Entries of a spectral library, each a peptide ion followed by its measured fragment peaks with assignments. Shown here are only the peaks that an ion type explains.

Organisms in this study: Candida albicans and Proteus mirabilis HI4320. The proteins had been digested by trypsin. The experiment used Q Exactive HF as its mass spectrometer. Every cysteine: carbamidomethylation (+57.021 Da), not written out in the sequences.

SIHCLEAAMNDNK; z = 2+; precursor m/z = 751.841
129.1025,100.0 <y_1-H2O>;
130.0866,22.0 <y_1-NH3>;
147.1126,33.3 <y_1>;
173.1282,48.5 <a_2>;
244.1293,19.2 <y_2-NH3>;
261.1570,56.8 <y_2>;
274.1216,15.0 <internal CL>;
298.0967,55.1 <internal HC>;
320.1717,64.8 <b_3-H2O>;
338.1825,84.1 <b_3>;
376.1816,12.3 <y_3>;
403.1646,14.8 <internal CLE>;
470.2203,15.7 <a_4>;
473.1994,15.0 <y_4-NH3>;
490.2244,23.1 <y_4>;
498.2121,35.7 <b_4>;
621.2664,21.3 <y_5>;
692.3049,12.6 <y_6>;
740.3453,16.6 <b_6>;
763.3387,16.8 <y_7>;
811.3711,15.1 <b_7>;
882.4183,17.9 <b_8>;
892.3771,18.6 <y_8>;
1165.4896,21.8 <y_10>
How sure: 99%

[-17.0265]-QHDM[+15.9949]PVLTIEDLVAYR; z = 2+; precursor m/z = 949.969
136.0762,22.5 <Y immonium>;
175.1190,21.0 <y_1>;
221.1043,21.2 <a_2>;
249.0981,24.3 <b_2>;
364.1256,100.0 <b_3>;
409.2215,12.7 <y_3>;
447.1633,10.4 <b_4-CH4SO>;
511.1611,49.9 <b_4>;
621.3707,32.3 <y_5>;
1079.5669,19.4 <y_9>;
1192.6466,18.0 <y_10>;
1388.7753,26.2 <y_12>
How sure: 99%

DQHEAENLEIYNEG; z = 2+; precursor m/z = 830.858
136.0755,100.0 <Y immonium>;
187.0705,21.1 <y_2-H2O>;
216.0976,13.4 <a_2>;
226.0809,11.3 <b_2-H2O>;
239.1136,11.4 <internal HE-CO>;
244.0928,20.1 <b_2>;
267.1070,10.2 <internal HE>;
278.1136,18.3 <internal YN>;
381.1526,21.2 <b_3>;
407.1574,8.1 <internal YNE>;
510.1988,24.7 <b_4>;
581.2321,23.4 <b_5>;
710.2767,10.1 <b_6>;
824.3170,24.4 <b_7>;
937.3961,10.7 <b_8>;
1049.4142,8.5 <b_9-NH3>;
1066.4490,27.7 <b_9>
How sure: 99%